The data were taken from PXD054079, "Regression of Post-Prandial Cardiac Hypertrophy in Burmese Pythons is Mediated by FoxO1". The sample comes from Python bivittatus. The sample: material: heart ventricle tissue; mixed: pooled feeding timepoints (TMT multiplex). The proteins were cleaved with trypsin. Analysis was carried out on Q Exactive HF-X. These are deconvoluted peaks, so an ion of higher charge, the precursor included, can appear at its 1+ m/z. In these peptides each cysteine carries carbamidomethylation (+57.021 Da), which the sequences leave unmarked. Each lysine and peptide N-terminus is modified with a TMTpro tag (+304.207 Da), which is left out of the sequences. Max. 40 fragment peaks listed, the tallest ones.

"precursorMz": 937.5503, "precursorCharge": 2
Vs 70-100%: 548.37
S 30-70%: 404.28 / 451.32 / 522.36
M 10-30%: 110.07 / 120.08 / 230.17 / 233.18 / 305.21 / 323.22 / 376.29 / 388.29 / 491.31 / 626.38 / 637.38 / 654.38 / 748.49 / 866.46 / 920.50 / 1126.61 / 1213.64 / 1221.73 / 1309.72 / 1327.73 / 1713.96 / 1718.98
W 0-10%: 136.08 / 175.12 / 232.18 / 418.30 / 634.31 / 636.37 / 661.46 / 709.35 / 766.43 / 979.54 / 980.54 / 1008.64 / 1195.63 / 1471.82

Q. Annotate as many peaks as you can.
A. 451.32 is y1, 548.37 is y2, 661.46 is y3, 748.49 is y4, 1008.64 is y6, 404.28 is b1, 491.31 is b2, 654.38 is b3, 866.46 is b5, 979.54 is b6, 1126.61 is b7, 1213.64 is b8, 636.37 is b3-H2O, 1195.63 is b8-H2O, 376.29 is a1, 626.38 is a3, 120.08 is imm F, 136.08 is imm Y, 305.21 is intact tag

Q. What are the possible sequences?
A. VSYPDLFSLPK [0.99]

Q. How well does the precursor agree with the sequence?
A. The deviation from the calculated m/z of 937.5496 is +0.8 ppm.

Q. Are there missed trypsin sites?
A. Zero missed sites.

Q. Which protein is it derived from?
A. phosphoenolpyruvate carboxykinase (GTP) (PCK2, A0A9F2R4U8), residues 591 to 601.